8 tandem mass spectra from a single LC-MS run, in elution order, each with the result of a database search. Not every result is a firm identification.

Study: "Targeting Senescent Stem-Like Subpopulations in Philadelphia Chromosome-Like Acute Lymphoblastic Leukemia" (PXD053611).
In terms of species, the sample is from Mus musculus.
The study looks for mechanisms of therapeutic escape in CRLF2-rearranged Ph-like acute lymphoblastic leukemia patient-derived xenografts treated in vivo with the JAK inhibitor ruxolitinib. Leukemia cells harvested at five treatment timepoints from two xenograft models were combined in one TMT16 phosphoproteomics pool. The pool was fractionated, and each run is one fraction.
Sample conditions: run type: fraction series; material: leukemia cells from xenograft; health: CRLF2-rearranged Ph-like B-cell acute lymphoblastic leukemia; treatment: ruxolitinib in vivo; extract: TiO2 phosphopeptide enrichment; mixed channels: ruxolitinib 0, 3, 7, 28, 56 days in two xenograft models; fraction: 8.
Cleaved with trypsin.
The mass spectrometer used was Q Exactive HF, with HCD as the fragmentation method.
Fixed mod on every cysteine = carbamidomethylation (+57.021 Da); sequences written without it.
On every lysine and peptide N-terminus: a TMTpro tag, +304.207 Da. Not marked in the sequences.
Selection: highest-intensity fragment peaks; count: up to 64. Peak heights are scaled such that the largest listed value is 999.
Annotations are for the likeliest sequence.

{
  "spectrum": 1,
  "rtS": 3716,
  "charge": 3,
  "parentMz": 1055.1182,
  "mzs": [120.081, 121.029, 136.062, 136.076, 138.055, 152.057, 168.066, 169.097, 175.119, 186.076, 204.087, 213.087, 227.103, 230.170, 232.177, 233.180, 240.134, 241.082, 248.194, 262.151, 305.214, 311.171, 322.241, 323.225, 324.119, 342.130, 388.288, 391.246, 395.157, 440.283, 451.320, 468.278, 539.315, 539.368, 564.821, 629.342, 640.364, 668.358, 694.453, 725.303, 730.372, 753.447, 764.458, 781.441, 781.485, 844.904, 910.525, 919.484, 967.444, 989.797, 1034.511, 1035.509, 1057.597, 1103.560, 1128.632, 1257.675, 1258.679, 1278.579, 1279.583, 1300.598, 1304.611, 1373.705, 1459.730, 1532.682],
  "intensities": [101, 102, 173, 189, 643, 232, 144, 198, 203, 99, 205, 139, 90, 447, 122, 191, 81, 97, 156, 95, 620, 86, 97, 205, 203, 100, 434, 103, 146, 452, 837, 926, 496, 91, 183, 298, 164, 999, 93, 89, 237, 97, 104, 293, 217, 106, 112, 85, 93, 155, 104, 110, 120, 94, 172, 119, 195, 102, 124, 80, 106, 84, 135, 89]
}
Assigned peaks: 120.081 (imm. F), 136.076 (imm. Y), 305.214 (cleaved tag), 391.246 (y4 2+), 440.283 (a1), 451.320 (y1), 468.278 (b1), 539.315 (b2), 564.821 (y7 2+), 629.342 (y8 2+), 640.364 (a3), 668.358 (b3), 694.453 (y3), 730.372 (y10 2+), 753.447 (a4), 764.458 (y4-NH3), 781.441 (b4), 781.485 (y4), 844.904 (y12 2+), 910.525 (y5), 1057.597 (y6), 1128.632 (y7), 1257.675 (y8), 1258.679 (y8 13C), 1459.730 (y10)
Top candidate: YAEIS[Phospho]S[Phospho]DEDNDSDEAFESSRK picked at isotope +1
Probability correct: 98%

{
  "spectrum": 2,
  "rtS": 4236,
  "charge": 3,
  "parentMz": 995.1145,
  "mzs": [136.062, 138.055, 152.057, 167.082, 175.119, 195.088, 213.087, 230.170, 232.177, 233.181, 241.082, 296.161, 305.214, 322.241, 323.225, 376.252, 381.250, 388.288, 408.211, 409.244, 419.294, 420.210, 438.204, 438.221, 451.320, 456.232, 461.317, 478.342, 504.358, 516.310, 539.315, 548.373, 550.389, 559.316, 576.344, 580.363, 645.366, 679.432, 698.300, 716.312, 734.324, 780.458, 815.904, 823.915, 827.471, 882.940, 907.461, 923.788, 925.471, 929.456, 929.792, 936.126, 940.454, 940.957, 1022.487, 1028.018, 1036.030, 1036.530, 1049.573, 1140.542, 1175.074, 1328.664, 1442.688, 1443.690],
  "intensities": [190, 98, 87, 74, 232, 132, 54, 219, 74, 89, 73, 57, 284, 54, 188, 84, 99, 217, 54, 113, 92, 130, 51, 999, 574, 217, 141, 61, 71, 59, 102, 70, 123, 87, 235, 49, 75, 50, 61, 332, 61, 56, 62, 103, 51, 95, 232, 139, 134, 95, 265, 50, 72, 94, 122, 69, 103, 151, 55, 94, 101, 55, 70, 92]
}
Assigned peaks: 175.119 (y1), 305.214 (cleaved tag), 438.221 (y4-H3PO4), 461.317 (b1), 559.316 (b2-NH3), 576.344 (b2), 645.366 (b3-H3PO4), 716.312 (y6-H3PO4), 823.915 (b12-H3PO4 2+), 882.940 (y16-H3PO4 2+), 907.461 (b5-H3PO4), 940.454 (y17-H3PO4 2+), 940.957 (y17-H3PO4 2+ 13C), 1022.487 (b6-H3PO4), 1036.030 (b16-H3PO4 2+), 1036.530 (b16-H3PO4 2+ 13C), 1140.542 (y10-H3PO4), 1175.074 (b18-H3PO4 2+)
Top candidate: RDS[Phospho]FDDRGPSLNPVLDYDHGS[Phospho]R picked at isotope +1
Probability correct: 80%

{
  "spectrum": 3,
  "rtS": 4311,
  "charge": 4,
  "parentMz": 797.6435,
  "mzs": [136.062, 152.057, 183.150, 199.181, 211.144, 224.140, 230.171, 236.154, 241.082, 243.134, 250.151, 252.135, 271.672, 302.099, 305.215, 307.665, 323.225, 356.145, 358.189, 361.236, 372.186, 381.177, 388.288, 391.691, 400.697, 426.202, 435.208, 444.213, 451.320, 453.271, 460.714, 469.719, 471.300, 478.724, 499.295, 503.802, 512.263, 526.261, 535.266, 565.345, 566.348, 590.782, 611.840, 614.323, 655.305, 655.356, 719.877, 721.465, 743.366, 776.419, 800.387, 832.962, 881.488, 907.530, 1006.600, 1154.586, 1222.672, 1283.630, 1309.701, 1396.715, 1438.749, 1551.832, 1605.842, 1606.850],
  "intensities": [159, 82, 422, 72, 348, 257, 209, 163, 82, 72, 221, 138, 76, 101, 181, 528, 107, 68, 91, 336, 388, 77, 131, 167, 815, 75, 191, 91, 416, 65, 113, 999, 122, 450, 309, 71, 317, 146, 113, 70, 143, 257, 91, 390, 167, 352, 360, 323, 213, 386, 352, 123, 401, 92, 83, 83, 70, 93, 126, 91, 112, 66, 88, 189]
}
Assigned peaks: 183.150 (internal PL-CO), 211.144 (internal PL), 243.134 (internal LE), 250.151 (b2 2+), 302.099 (internal DEG), 305.215 (cleaved tag), 307.665 (b3 2+), 356.145 (internal EEP), 361.236 (y3 2+), 372.186 (b4 2+), 391.691 (b5-H2O 2+), 400.697 (b5 2+), 435.208 (b6-H2O 2+), 444.213 (b6 2+), 451.320 (y1), 453.271 (internal EPLI), 471.300 (a2), 478.724 (b7-H3PO4 2+), 499.295 (b2), 503.802 (y6 2+), 535.266 (b8-H3PO4 2+), 611.840 (y8 2+), 614.323 (b3), 655.356 (y9 2+), 719.877 (y10 2+), 721.465 (y3), 743.366 (b4), 776.419 (y11 2+), 800.387 (b5), 832.962 (y12 2+), 881.488 (y13 2+), 907.530 (y5), 1006.600 (y6), 1222.672 (y8), 1309.701 (y9), 1438.749 (y10), 1551.832 (y11)
Top candidate: GHDEGSS[Phospho]LEEPLIESSEVADNRK picked at isotope +1
Probability correct: 60%
Also possible: GHDEGS[Phospho]SLEEPLIESSEVADNRK picked at isotope +1, 35%
The peaks do not settle the modification site.

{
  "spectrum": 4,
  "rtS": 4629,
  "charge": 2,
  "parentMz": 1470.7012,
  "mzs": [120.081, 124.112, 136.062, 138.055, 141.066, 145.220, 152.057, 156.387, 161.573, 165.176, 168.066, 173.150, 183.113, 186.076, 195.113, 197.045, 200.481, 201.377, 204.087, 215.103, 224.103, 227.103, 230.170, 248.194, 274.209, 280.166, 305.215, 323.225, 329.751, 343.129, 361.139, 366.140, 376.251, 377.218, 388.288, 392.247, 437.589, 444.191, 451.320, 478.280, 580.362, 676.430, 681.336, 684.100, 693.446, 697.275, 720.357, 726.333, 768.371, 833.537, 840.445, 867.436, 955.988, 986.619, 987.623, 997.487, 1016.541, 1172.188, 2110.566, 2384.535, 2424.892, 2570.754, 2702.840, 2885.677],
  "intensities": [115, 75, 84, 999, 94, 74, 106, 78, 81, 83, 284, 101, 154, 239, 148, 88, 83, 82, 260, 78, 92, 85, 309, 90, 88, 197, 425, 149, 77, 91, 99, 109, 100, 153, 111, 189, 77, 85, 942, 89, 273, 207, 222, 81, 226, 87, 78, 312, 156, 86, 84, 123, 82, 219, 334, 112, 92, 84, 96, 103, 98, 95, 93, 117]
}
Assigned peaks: 305.215 (cleaved tag), 392.247 (b1), 451.320 (y1), 580.362 (y2), 681.336 (b4), 693.446 (y3), 768.371 (b5), 867.436 (b6), 986.619 (y6), 987.623 (y6 13C)
Top candidate: SSSDSVEEETVDSDT[Phospho]PPVLEK picked at isotope +2
Probability correct: 45%
Also possible: SSSDSVEEETVDS[Phospho]DTPPVLEK picked at isotope +2, 30%; SSSDSVEEET[Phospho]VDSDTPPVLEK picked at isotope +2, 15%
The peaks do not settle the modification site.

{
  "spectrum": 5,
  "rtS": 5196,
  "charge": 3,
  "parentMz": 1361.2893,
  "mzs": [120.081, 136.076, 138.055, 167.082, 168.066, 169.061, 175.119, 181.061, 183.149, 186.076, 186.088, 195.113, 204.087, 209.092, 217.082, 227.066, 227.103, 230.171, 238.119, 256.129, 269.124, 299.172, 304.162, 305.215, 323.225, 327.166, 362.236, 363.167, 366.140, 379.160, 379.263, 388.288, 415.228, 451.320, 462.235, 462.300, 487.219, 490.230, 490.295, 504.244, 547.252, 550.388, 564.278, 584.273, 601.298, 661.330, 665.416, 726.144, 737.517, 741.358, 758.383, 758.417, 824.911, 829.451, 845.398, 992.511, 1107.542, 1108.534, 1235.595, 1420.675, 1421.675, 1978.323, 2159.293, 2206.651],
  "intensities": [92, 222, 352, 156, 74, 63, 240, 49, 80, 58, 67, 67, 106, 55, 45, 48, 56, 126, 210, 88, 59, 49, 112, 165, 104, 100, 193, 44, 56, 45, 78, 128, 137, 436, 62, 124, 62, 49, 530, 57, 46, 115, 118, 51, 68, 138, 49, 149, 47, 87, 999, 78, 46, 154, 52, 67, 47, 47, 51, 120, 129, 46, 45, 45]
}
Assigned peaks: 136.076 (imm. Y), 175.119 (y1), 238.119 (internal PSA-H2O), 256.129 (internal PSA), 299.172 (internal GAVA), 304.162 (y2), 305.215 (cleaved tag), 327.166 (internal PSAA), 362.236 (b1), 462.300 (a2), 487.219 (internal PPYE), 490.230 (internal PSAAY), 490.295 (b2), 547.252 (y4-NH3), 564.278 (y4), 584.273 (internal PPPYE), 661.330 (y5), 741.358 (y6-NH3), 758.383 (y6)
Top candidate: GQPGSAY[Phospho]DGTGQPSAAYLSMSQGAVANANSTPPPYER
Probability correct: 20%
Also possible: GQPGS[Phospho]AYDGTGQPSAAYLSMSQGAVANANSTPPPYER, 10%; GQPGSAYDGTGQPSAAYLSMSQGAVANANST[Phospho]PPPYER, 10%; GQPGSAYDGTGQPSAAYLSMSQGAVANANS[Phospho]TPPPYER, 5%
The peaks do not settle the modification site.

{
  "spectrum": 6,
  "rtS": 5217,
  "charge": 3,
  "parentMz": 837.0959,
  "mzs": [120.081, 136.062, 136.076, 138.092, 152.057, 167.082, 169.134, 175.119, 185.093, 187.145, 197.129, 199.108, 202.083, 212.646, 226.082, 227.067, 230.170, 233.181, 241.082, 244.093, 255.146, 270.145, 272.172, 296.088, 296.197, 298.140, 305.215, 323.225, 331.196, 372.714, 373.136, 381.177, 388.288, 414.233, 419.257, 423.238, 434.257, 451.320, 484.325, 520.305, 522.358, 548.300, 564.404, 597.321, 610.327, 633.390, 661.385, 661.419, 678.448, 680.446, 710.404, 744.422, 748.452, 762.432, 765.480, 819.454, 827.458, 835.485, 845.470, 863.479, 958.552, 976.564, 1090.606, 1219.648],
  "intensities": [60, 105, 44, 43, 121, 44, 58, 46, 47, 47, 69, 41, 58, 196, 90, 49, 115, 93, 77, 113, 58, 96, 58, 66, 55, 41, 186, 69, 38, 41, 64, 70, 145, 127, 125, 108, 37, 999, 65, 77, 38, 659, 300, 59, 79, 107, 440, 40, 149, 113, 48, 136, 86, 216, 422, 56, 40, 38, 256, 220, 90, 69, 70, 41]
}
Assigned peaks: 202.083 (internal SN), 226.082 (internal NE-H2O), 244.093 (internal NE), 305.215 (cleaved tag), 373.136 (internal NEE), 419.257 (b1), 451.320 (y1), 520.305 (a2), 548.300 (b2), 564.404 (y2), 633.390 (a3), 661.385 (b3), 661.419 (y3-NH3), 678.448 (y3), 744.422 (b4-H2O), 748.452 (y4-NH3), 762.432 (b4), 765.480 (y4), 835.485 (a5), 845.470 (b5-H2O), 863.479 (b5), 958.552 (b6-H2O), 976.564 (b6), 1090.606 (b7), 1219.648 (b8)
Top candidate: NEITTLNEEDS[Phospho]ISNLK picked at isotope +1
Probability correct: 99%

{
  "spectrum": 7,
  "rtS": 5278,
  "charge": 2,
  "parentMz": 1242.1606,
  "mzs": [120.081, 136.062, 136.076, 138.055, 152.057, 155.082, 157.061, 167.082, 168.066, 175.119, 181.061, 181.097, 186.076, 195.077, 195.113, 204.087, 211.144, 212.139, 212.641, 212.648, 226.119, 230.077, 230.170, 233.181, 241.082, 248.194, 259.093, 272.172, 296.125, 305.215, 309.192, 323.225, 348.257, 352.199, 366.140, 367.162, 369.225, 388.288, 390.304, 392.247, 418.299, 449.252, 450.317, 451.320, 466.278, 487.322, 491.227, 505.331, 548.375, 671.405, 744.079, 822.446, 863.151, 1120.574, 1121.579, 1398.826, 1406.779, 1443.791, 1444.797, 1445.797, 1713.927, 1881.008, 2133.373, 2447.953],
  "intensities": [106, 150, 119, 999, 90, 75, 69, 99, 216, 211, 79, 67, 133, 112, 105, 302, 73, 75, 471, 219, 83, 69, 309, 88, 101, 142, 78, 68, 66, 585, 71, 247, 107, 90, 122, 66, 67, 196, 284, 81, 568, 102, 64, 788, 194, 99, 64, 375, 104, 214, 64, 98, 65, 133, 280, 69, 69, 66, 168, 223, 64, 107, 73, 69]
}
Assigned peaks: 175.119 (y1), 272.172 (y2), 305.215 (cleaved tag), 352.199 (y3-NH3), 369.225 (y3), 390.304 (a1), 418.299 (b1), 449.252 (y4-NH3), 466.278 (y4), 487.322 (b2-H2O), 505.331 (b2), 671.405 (b4-H3PO4), 1120.574 (y11), 1121.579 (y11 13C), 1443.791 (y14), 1444.797 (y14 13C), 1445.797 (y14 13C2)
Top candidate: LSPS[Phospho]PTAPILPSGPSTQPPPR picked at isotope +2
Probability correct: 75%
Also possible: LSPSPT[Phospho]APILPSGPSTQPPPR picked at isotope +2, 10%
The peaks do not settle the modification site.

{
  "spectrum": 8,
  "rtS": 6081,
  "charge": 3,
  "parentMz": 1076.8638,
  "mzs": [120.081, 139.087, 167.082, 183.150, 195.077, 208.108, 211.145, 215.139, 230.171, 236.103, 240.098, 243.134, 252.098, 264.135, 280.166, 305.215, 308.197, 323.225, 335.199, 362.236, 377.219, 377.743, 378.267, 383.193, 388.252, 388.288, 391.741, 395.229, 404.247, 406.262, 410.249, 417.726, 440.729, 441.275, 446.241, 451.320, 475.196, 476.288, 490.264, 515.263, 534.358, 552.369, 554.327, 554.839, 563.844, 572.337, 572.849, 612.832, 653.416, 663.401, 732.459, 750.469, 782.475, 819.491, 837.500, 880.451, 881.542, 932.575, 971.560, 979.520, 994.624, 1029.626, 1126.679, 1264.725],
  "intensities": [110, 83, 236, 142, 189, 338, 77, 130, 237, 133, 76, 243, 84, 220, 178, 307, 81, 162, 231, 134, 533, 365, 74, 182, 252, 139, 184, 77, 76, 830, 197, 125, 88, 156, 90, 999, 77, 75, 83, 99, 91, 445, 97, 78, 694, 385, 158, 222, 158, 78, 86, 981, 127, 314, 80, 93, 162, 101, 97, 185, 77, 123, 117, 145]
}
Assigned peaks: 183.150 (internal PL-CO), 211.145 (internal PL), 215.139 (internal LE-CO), 243.134 (internal LE), 305.215 (cleaved tag), 308.197 (internal PPL), 378.267 (a1), 406.262 (b1), 410.249 (y5-H3PO4 2+), 451.320 (y1), 475.196 (internal PS[Phospho]PL), 534.358 (y2-H2O), 552.369 (y2), 563.844 (y8-H3PO4 2+), 572.337 (b3-H3PO4), 612.832 (y8 2+), 653.416 (y3), 732.459 (y4-H2O), 750.469 (y4), 782.475 (b5-H3PO4), 819.491 (y5-H3PO4), 880.451 (b5), 932.575 (y6-H3PO4), 1029.626 (y7-H3PO4), 1126.679 (y8-H3PO4)
Top candidate: TPS[Phospho]PLALEDTVELSS[Phospho]PPLS[Phospho]PTTK
Probability correct: 60%
Also possible: TPS[Phospho]PLALEDTVELS[Phospho]SPPLS[Phospho]PTTK, 20%; TPS[Phospho]PLALEDT[Phospho]VELSSPPLS[Phospho]PTTK, 20%
The peaks do not settle the modification site.